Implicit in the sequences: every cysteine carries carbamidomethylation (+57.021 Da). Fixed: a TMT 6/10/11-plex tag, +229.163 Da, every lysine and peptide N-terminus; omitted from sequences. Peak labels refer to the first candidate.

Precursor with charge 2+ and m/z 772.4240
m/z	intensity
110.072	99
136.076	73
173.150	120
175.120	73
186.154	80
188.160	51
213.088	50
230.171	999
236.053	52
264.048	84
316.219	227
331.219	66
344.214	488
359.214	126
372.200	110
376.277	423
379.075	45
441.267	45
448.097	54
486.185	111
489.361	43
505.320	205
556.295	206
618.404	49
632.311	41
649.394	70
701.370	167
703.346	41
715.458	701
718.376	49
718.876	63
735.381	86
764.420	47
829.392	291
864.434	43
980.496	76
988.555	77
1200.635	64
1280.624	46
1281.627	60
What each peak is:
ion	m/z
PN[Deamidated] internal	213.088
intact tag	230.171
a1+	316.219
b1+	344.214
y1+	376.277
b2+	441.267
PN[Deamidated]GTD internal	486.185
y2+	505.320
b3+	556.295
y3+	618.404
y4+	715.458
b6+	829.392
y7+	988.555
y9+	1200.635
Candidates:
  NPN[Deamidated]GTDPIQ[Deamidated]K (99%)
Mods: deamidation on N3 and deamidation on Q9
Chemical formula: C61[13C]8H112N14[15N]2O23
Monoisotopic mass: 1542.8295 Da
Precursor error: +2.5 ppm
Share of listed intensity explained: 68%
Cleavages seen: 7 of 9
Protein match: Anoctamin-6 (Ano6, Q6P9J9)
Location: 492-501
Species: Mus musculus

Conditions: Material from Mus musculus was analysed. Experimental condition: strain: C57BL/6J; material: pancreatic islets.